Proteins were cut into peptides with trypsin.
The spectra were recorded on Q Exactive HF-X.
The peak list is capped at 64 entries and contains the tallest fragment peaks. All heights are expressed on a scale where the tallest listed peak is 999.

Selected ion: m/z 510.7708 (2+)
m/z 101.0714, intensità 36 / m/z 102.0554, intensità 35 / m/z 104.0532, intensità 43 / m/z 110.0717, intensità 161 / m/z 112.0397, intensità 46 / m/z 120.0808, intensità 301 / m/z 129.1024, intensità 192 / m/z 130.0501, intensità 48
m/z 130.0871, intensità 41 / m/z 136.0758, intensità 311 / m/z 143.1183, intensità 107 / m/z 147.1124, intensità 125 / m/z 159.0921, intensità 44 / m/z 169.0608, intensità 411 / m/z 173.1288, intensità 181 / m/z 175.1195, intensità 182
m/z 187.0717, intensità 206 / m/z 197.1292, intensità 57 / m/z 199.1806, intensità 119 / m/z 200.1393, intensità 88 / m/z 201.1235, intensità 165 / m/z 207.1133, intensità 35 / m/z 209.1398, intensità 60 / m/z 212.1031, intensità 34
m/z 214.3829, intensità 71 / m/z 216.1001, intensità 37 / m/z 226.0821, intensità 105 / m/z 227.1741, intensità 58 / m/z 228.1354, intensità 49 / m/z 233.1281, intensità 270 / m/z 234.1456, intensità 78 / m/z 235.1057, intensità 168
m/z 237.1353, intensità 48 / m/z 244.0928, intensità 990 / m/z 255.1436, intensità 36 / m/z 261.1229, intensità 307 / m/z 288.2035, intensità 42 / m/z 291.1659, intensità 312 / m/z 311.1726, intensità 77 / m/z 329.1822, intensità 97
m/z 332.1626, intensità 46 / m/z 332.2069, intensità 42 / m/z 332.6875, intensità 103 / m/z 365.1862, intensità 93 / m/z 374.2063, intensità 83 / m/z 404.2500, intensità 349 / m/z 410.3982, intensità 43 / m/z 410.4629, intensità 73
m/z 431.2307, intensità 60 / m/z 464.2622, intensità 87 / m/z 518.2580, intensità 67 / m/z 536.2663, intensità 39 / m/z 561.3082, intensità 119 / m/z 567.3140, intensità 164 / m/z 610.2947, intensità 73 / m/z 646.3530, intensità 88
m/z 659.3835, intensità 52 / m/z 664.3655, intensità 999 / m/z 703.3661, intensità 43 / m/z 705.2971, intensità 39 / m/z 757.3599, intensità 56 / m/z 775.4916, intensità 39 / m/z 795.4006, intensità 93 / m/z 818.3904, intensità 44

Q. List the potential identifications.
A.
1. [Acetyl]-SGGIPYLGSK - high, 99%

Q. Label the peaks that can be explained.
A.
- 147.1124: y1
- 234.1456: y2
- 291.1659: y3
- 404.2500: y4
- 567.3140: y5
- 664.3655: y6
- 332.6875: y6^2
- 130.0501: b1
- 187.0717: b2
- 244.0928: b3
- 129.1024: y1-18
- 130.0871: y1-17
- 646.3530: y6-18
- 169.0608: b2-18
- 226.0821: b3-18
- 102.0554: a1
- 216.1001: a3
- 228.1354: GGI internal
- 233.1281: PY-28 internal
- 261.1229: PY internal
- 374.2063: IPY internal
- 431.2307: GIPY internal
- 518.2580: PYLGS internal
- 136.0758: imm Y

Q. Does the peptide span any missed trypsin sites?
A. No missed cleavages.

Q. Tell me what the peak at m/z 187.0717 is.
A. What appears at m/z 187.0717 is b2, namely the first 2 residues (SG), charge 1+.

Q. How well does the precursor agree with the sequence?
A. By calculation the m/z is 510.7717, which means an error of -1.7 ppm.